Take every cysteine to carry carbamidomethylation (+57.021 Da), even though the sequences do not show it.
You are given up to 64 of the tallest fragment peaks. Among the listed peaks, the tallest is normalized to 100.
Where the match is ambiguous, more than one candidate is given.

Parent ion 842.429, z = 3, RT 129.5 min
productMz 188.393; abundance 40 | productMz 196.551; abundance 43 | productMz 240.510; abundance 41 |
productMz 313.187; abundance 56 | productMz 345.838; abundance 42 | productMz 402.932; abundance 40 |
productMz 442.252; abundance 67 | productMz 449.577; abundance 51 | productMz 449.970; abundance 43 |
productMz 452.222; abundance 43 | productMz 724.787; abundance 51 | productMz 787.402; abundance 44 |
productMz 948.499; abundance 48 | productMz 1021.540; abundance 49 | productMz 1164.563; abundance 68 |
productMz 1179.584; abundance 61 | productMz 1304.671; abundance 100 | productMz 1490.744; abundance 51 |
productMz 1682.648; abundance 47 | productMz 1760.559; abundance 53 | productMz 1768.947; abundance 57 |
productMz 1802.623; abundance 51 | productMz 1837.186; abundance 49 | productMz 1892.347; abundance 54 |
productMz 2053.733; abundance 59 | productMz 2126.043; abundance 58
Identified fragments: {"452.22": "y3 +YNR", "1021.54": "y8", "1304.67": "y10 +PW", "1490.74": "y11 +W", "313.19": "b4", "948.50": "b10"}
Rank 1: VVGGVDVNAHSWPWQISLQYNR 0.90
Molecular formula: C115H169N33O32
Bond coverage: 6 of 21
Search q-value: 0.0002
From protein: Elastase 2 like (LOC115584357, A0A671X6W7)
Residues: 30-51

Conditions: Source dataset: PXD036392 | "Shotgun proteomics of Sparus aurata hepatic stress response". Taxon: Sparus aurata. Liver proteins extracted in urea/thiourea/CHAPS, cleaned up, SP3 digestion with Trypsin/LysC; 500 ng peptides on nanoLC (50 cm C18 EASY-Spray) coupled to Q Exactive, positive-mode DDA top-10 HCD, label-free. Conditions of this sample: material: liver; trial: hypoxia; time: 48 h. enzyme=trypsin. The mass spectrometer used for acquisition was Q Exactive.